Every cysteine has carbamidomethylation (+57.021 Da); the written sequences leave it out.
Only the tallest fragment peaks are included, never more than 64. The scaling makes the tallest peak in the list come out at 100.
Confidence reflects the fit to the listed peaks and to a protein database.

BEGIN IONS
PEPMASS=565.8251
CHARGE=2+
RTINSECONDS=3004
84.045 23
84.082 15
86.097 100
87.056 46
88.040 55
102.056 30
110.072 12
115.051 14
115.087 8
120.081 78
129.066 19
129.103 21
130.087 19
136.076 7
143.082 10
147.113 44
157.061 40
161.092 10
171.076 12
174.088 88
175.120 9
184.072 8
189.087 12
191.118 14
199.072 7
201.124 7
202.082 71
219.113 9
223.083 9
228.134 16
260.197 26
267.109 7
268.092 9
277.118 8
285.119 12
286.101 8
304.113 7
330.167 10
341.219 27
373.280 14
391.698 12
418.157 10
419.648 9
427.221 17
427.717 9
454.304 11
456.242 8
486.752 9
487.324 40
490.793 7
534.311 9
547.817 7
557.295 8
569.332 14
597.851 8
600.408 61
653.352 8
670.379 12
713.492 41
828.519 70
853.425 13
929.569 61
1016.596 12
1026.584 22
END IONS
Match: NSTDIINLIK (prob. 0.99)
Molecular formula: C49H87N13O17 | Calculated monoisotopic mass: 1129.6343 Da | Mass error: +1.2 ppm | Matched intensity: 66% | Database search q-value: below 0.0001 | Residues whose order the peaks leave open: none
Ions assigned: 147.113 (y1) | 260.197 (y2) | 373.280 (y3) | 487.324 (y4) | 600.408 (y5) | 713.492 (y6) | 828.519 (y7) | 929.569 (y8) | 1016.596 (y9) | 202.082 (b2) | 418.157 (b4) | 129.103 (y1-H2O) | 130.087 (y1-NH3) | 184.072 (b2-H2O) | 285.119 (b3-H2O) | 286.101 (b3-NH3) | 87.056 (a1) | 174.088 (a2) | 161.092 (int. ST-CO) | 171.076 (int. ST-H2O) | 189.087 (int. ST) | 228.134 (int. IN) | 304.113 (int. STD) | 330.167 (int. TDI) | 341.219 (int. IIN) | 454.304 (int. IINL) | 456.242 (int. DIIN) | 84.082 (imm(K-NH3)) | 86.097 (imm(L/I)) | 88.040 (imm(D))

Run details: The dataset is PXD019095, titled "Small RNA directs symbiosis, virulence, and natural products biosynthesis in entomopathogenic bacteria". Sampled organism(s): Photorhabdus laumondii. Digestion protease: trypsin. Mass spectrometer used: Q Exactive.